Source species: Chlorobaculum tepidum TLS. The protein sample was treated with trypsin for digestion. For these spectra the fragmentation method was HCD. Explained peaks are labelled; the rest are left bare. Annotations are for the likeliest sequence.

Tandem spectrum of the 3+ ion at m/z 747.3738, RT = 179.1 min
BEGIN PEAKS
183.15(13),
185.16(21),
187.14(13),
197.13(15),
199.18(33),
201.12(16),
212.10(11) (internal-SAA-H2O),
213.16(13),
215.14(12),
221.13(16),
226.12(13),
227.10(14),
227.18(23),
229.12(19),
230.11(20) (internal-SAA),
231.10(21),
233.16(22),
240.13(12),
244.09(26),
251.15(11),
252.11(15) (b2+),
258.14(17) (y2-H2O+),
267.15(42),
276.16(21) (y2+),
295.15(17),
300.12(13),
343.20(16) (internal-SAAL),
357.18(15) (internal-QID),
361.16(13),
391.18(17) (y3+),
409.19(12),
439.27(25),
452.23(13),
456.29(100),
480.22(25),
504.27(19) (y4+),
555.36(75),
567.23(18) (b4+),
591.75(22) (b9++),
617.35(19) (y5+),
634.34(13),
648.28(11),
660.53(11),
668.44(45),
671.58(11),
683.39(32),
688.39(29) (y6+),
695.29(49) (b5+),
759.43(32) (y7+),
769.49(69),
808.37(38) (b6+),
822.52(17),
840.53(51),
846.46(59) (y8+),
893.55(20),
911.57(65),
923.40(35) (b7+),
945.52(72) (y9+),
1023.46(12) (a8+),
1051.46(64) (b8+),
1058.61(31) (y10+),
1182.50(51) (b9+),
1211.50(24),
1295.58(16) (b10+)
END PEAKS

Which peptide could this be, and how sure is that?
#1 NHWEQIDQMLVSAALLDEK (0.99)
Probable second peptide in the scan: FFNAMAETSETVAATLVPAIR/3 at m/z 747.05, with b2+ 295.15, b3+ 409.19, y4+ 456.29, b4+ 480.22, y5+ 555.36, y6+ 668.44, y7+ 769.49, y8+ 840.53, y9+ 911.57